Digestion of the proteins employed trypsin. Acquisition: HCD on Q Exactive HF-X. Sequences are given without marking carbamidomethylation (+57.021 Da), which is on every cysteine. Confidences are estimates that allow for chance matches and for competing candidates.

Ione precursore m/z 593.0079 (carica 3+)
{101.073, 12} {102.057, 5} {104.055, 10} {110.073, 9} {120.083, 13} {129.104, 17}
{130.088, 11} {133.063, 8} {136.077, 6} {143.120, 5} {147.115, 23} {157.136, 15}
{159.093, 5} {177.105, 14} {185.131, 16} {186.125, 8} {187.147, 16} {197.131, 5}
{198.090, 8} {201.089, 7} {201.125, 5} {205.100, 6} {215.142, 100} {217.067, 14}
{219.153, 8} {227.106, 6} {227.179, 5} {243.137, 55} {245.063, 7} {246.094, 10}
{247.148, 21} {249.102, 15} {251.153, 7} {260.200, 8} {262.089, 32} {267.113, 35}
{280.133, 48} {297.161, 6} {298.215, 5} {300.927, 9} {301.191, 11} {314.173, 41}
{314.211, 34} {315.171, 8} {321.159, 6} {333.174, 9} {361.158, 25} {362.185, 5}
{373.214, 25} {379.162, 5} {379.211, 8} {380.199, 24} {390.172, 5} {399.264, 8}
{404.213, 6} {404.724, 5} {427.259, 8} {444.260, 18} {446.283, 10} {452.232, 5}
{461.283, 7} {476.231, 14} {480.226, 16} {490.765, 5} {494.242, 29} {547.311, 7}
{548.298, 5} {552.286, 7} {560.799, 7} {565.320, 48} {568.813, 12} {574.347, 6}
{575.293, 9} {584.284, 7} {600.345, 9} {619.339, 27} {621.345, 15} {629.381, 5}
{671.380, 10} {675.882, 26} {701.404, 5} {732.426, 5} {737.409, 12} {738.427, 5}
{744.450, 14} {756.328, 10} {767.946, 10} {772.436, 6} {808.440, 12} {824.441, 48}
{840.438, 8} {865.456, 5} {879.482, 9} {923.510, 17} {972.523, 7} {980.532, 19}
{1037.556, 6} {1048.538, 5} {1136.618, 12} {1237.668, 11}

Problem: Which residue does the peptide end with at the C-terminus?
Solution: It is lysine (K).

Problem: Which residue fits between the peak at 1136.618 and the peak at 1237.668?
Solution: The separation is 101.050, consistent with threonine (T) at residue mass 101.048.

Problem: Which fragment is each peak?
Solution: y(1) at 147.115, y(3) at 373.214, y(6) at 600.345, y(7) at 671.380, y(8) at 808.440, y(8)^2 at 404.724, y(9) at 879.482, y(10) at 980.532, y(10)^2 at 490.765, y(12) at 1136.618, y(12)^2 at 568.813, y(13) at 1237.668, y(13)^2 at 619.339, y(14)^2 at 675.882, y(15)^2 at 732.426, y(16)^2 at 767.946, b(2) at 243.137, b(3) at 314.173, b(4) at 427.259, y(1)-H2O at 129.104, y(1)-NH3 at 130.088, a(2) at 215.142, a(4) at 399.264, int. AIL at 298.215, imm(E) at 102.057, imm(H) at 110.073

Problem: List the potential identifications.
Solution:
  IEAILTGVTAHAGVAPEK (confident)
Likely interfering peptide: M[+15.9949]NVSYQWLK, 2+, precursor 592.80. Ions: y(2) at 260.200, b(2) at 262.089, b(3) at 361.158, y(3) at 446.283, y(5) at 737.409, y(6) at 824.441, y(7) at 923.510, y(8) at 1037.556